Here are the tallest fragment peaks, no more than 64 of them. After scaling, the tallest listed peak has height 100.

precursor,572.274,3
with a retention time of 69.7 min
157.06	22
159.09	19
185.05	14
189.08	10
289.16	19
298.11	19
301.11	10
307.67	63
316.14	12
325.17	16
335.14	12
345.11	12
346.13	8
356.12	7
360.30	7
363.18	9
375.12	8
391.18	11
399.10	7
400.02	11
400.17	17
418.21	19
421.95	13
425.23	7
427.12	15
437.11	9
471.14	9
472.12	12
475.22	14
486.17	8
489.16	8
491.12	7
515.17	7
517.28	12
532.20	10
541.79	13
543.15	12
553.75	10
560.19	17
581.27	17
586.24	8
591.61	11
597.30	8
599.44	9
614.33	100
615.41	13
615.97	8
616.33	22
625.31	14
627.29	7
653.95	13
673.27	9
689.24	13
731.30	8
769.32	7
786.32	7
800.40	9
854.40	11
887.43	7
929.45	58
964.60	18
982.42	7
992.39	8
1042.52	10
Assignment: SGDNDAILEWPVENR (99%)
Mods: none
Formula: C73H111N21O27
Calculated monoisotopic mass: 1713.7958 Da
Intensity explained: 40%
Order not shown by the fragments: S1-D5, N14-R15
Peak labels:
157.06	22 <?>
159.09	19 <W immonium>
185.05	14 <?>
189.08	10 <?>
289.16	19 <y2>
298.11	19 <?>
301.11	10 <?>
307.67	63 <y5++>
316.14	12 <?>
325.17	16 <?>
335.14	12 <?>
345.11	12 <?>
346.13	8 <?>
356.12	7 <b4-H2O>
360.30	7 <?>
363.18	9 <?>
375.12	8 <?>
391.18	11 <?>
399.10	7 <?>
400.02	11 <?>
400.17	17 <?>
418.21	19 <y3>
421.95	13 <?>
425.23	7 <?>
427.12	15 <?>
437.11	9 <?>
471.14	9 <b5-H2O>
472.12	12 <?>
475.22	14 <?>
486.17	8 <?>
489.16	8 <b5>
491.12	7 <?>
515.17	7 <?>
517.28	12 <y4>
532.20	10 <?>
541.79	13 <?>
543.15	12 <?>
553.75	10 <?>
560.19	17 <b6>
581.27	17 <?>
586.24	8 <?>
591.61	11 <?>
597.30	8 <y5-NH3>
599.44	9 <?>
614.33	100 <y5>
615.41	13 <?>
615.97	8 <?>
616.33	22 <?>
625.31	14 <?>
627.29	7 <?>
653.95	13 <?>
673.27	9 <b7>
689.24	13 <?>
731.30	8 <?>
769.32	7 <?>
786.32	7 <?>
800.40	9 <y6>
854.40	11 <?>
887.43	7 <?>
929.45	58 <y7>
964.60	18 <?>
982.42	7 <?>
992.39	8 <?>
1042.52	10 <y8>

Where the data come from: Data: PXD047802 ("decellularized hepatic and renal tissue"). Sampled organism(s): Mus musculus. Enzyme used for proteolysis: trypsin. What were the spectra measured on? impact II.